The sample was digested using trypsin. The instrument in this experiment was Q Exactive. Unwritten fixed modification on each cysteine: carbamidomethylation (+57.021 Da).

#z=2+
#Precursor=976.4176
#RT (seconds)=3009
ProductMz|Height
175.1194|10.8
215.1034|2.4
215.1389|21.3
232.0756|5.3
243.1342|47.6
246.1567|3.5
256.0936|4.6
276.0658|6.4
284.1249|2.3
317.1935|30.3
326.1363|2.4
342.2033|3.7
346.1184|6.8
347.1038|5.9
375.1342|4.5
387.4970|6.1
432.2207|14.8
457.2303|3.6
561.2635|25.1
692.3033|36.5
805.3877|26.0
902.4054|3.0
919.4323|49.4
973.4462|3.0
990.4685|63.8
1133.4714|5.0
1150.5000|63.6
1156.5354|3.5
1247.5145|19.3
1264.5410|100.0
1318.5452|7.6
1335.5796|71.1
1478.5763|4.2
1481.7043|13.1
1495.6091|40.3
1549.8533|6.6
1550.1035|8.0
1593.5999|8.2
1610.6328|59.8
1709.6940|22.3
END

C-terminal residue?
R (arginine).

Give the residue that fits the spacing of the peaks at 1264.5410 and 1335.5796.
A difference of 71.0386 is observed; it matches alanine (A), residue mass 71.0371.

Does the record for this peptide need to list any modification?
Modifications to report: none.

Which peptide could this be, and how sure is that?
IEVDCANCANLMEDAAR (99%)

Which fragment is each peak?
y1 (175.12), int. VD (215.10), a2 (215.14), int. CA (232.08), b2 (243.13), y2 (246.16), int. DC (276.07), y3 (317.19), b3 (342.20), int. CAN (346.12), int. DCA (347.10), int. VDC (375.13), y4 (432.22), b4 (457.23), y5 (561.26), y6 (692.30), y7 (805.39), y8-NH3 (902.41), y8 (919.43), y9-NH3 (973.45), y9 (990.47), y10-NH3 (1133.47), y10 (1150.50), y11-NH3 (1247.51), y11 (1264.54), y12-NH3 (1318.55), y12 (1335.58), y13-NH3 (1478.58), y13 (1495.61), y14-NH3 (1593.60), y14 (1610.63), y15 (1709.69)

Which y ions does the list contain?
y1, y2, y3, y4, y5, y6, y7, y8, y9, y10, y11, y12, y13, y14 and y15.